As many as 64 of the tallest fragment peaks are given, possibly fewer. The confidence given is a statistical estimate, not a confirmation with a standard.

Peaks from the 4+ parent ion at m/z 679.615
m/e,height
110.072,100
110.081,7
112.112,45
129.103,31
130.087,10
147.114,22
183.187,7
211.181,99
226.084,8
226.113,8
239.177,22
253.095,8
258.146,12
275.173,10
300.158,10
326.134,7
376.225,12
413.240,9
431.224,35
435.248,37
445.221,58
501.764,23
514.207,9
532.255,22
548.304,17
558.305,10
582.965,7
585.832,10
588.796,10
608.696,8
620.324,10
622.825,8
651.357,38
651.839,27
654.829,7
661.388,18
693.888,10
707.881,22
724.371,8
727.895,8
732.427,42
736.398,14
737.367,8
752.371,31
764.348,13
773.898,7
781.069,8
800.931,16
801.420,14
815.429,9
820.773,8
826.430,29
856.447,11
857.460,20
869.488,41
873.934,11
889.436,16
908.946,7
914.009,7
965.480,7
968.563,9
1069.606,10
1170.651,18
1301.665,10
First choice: (+26.02)-VIHDNFHIIEGLMTTVHAITATQK - 85% or another sequence or form - 15%
Calculated mass: 2714.4214 Da
Observed mass: 2714.431 Da
Fragment assignments:
- imm. H, 110.072
- a2, 211.181
- b7 2+, 445.221
- y7, 732.427
- y8, 869.488
- y12 2+, 651.357
- y8 2+, 435.248
- y1-H2O, 129.103
- b6, 752.371
- y22 3+, 826.430
- b8 2+, 501.764
- b2, 239.177
- y1, 147.114
- b12 2+, 707.881
- y16 2+, 857.460
- y6, 661.388
- y11, 1170.651
- y5, 548.304
- y15 2+, 800.931
- b7, 889.436
- y14 2+, 736.398
- y2-NH3, 258.146
- y3, 376.225
- y11 2+, 585.832
- y1-NH3, 130.087
- y2, 275.173
- b11, 1301.665
- y10, 1069.606
- int(IEG), 300.158
- b9 2+, 558.305
- int(HDNF), 514.207
- int(IIEG), 413.240
- y9, 968.563
- b10 2+, 622.825
- int(HD), 253.095
- y14-NH3 2+, 727.895
- y17 2+, 914.009

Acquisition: Organisms in this study: Anolis carolinensis and Pogona vitticeps. Recorded for this sample: material: back skin. Protein cleavage by trypsin. Fragment spectra were generated by HCD and measured on Orbitrap Exploris 480.